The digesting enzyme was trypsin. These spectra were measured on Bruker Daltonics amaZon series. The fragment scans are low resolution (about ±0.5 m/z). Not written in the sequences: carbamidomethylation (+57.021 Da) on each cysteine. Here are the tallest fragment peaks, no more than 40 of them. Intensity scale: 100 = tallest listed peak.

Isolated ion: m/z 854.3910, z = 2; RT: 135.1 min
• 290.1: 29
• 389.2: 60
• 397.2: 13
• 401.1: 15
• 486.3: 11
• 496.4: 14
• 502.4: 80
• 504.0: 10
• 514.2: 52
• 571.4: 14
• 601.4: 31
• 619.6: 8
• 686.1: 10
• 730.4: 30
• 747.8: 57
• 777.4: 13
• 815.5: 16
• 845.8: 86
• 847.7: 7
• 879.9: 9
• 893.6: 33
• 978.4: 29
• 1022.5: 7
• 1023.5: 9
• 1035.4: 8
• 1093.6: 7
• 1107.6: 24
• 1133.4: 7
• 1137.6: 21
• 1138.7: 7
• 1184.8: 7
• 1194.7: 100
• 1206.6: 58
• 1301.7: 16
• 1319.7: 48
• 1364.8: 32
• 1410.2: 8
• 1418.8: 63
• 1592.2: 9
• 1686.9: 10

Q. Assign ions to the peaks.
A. y2 (290.1) | y3 (389.2) | b4 (401.1) | a5 (486.3) | b5-H2O (496.4) | y4 (502.4) | b5 (514.2) | b6 (571.4) | y5 (601.4) | b7 (686.1) | y6 (730.4) | y13++ (747.8) | b8 (815.5) | prec-H2O++ (845.8) | y7 (893.6) | b9 (978.4) | y8 (1022.5) | b10 (1107.6) | y9 (1137.6) | y9 M+1 (1138.7) | y10 (1194.7) | b11 (1206.6) | b12-H2O (1301.7) | b12 (1319.7) | y12 (1364.8) | b13 (1418.8)

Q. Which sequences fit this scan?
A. DVEGLGDEYEVLVDR, high, 99%

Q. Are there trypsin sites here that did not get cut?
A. Zero missed sites.